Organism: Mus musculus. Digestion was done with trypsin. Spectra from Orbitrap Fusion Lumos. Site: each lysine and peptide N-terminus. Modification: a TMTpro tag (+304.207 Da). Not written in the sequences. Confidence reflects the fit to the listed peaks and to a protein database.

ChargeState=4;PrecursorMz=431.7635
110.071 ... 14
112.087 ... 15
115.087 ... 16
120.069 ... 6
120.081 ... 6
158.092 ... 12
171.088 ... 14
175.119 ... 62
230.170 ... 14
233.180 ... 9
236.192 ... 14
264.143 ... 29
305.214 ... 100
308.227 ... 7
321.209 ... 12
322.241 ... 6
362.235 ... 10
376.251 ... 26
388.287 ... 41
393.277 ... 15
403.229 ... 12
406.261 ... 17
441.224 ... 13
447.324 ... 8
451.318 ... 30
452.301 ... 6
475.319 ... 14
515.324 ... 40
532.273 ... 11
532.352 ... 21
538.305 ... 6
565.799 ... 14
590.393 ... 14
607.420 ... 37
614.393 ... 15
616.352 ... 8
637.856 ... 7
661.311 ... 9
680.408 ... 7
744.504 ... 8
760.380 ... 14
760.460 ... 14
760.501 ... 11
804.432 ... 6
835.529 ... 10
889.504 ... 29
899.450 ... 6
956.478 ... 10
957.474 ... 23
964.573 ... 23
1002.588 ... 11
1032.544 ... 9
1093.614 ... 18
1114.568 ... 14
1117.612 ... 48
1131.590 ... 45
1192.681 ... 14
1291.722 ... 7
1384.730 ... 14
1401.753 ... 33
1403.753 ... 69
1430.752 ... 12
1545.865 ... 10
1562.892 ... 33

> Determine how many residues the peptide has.
Its length is 9 residues.

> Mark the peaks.
451.318 = y1; 607.420 = y2; 835.529 = y4; 964.573 = y5; 1093.614 = y6; 1192.681 = y7; 376.251 = b1; 532.352 = b2; 760.460 = b4; 889.504 = b5; 1002.588 = b6; 1117.612 = b7; 590.393 = y2-NH3; 538.305 = y6-H2O^2+; 515.324 = b2-NH3; 614.393 = b3-NH3; 112.087 = R-NH3 immonium; 305.214 = tag ion

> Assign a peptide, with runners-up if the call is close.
{"ARVEELDRK": "secure, 99%"}

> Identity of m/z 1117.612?
Ion b7 is the peak at m/z 1117.612: the first 7 residues (ARVEELD), charge 1+.